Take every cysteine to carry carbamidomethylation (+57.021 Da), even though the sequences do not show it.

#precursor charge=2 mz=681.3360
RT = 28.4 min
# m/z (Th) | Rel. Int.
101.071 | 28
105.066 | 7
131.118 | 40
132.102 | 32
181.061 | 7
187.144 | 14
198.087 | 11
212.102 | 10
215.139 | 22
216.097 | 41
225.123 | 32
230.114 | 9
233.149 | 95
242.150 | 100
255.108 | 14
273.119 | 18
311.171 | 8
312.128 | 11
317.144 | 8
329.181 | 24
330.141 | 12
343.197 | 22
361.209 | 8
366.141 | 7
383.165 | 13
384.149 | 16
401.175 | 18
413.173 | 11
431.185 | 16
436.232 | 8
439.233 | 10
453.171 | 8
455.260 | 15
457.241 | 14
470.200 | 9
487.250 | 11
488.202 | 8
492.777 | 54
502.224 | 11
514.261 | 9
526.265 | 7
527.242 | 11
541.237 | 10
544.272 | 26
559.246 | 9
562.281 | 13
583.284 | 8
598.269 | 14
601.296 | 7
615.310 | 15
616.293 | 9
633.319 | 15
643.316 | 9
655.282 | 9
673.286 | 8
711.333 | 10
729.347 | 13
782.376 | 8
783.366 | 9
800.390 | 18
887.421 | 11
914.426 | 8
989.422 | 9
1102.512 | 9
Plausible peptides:
#1 LQSQGSQAGGSQTL 0.99
Calculated mass: 1360.6583 Da | Backbone bonds with an ion: 11 of 13 | Taxon: Homo sapiens | Order taken from the database: L1-Q2
Ion assignments: 132.102 y1 +L, 233.149 y2 +T, 361.209 y3 +Q, 562.281 y6 +GGS, 633.319 y7 +A, 242.150 b2 +LQ, 329.181 b3 +S, 457.241 b4 +Q, 514.261 b5 +G, 601.296 b6 +S, 729.347 b7 +Q, 800.390 b8 +A, 914.426 b10 +GG, 215.139 y2-H2O, 343.197 y3-H2O, 487.250 y5-H2O, 544.272 y6-H2O, 615.310 y7-H2O, 616.293 y7-NH3, 887.421 y10-H2O, 1102.512 y12-H2O, 225.123 b2-NH3, 311.171 b3-H2O, 439.233 b4-H2O, 583.284 b6-H2O, 711.333 b7-H2O, 782.376 b8-H2O, 783.366 b8-NH3, 198.087 internal QS-H2O, 212.102 internal QT-H2O, 216.097 internal QS, 230.114 internal QT, 255.108 internal SQG-H2O, 273.119 internal SQG, 317.144 internal SQT, 330.141 internal GGSQ, 401.175 internal QSQG, 101.071 imm Q

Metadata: Sampled organism(s): Homo sapiens. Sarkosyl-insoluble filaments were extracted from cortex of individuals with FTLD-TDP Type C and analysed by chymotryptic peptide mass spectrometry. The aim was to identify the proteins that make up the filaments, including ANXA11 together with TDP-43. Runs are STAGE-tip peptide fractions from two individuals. Sample details: material: prefrontal cortex, sarkosyl-insoluble filament extract; clinical group: FTLD-TDP type C; extract: sarkosyl-insoluble, chymotrypsin digest; fraction: 1. Proteins were subjected to digestion with chymotrypsin. Fragmentation was carried out by HCD, with Q Exactive Plus as the instrument.